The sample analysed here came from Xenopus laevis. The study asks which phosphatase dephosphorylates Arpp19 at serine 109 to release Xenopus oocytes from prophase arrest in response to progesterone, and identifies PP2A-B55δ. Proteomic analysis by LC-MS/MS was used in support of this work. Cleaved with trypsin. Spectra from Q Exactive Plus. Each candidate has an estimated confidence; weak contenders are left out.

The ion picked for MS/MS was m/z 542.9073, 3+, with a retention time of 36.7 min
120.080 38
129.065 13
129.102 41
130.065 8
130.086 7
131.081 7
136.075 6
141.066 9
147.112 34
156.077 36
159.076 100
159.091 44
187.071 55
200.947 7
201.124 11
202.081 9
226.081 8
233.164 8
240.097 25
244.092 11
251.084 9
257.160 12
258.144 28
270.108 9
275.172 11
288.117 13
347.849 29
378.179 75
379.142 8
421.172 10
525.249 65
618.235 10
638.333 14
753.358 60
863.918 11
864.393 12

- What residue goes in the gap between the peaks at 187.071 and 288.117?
  They sit 101.046 apart, and that matches threonine (T) (residue mass 101.048).

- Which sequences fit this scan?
  DATSNEQQDLFCQK
Match confidence: confident, 99%

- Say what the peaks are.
  - 120.080: imm(F)
- 129.102: y1-H2O+
- 130.086: y1-NH3+
- 147.112: y1+
- 159.076: a2+
- 187.071: b2+
- 202.081: internal SN
- 226.081: internal NE-H2O
- 244.092: internal NE
- 251.084: internal FC
- 257.160: y2-H2O+
- 258.144: y2-NH3+
- 270.108: b3-H2O+
- 275.172: y2+
- 288.117: b3+
- 378.179: y3+
- 379.142: internal FCQ
- 525.249: y4+
- 618.235: b6+
- 638.333: y5+
- 753.358: y6+
- 864.393: y7-NH3+

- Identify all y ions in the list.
  y1, y2, y3, y4, y5 and y6.

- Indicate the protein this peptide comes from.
  Serine/threonine protein phosphatase 2A regulatory subunit (ppp2r5b.L, Q6DFL3), residues 50 to 63; number of other genes with the same peptide: 1.

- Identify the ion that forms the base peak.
  At m/z 159.076 the ion is a2+, which denotes the first 2 residues (DA), charge 1+, minus CO.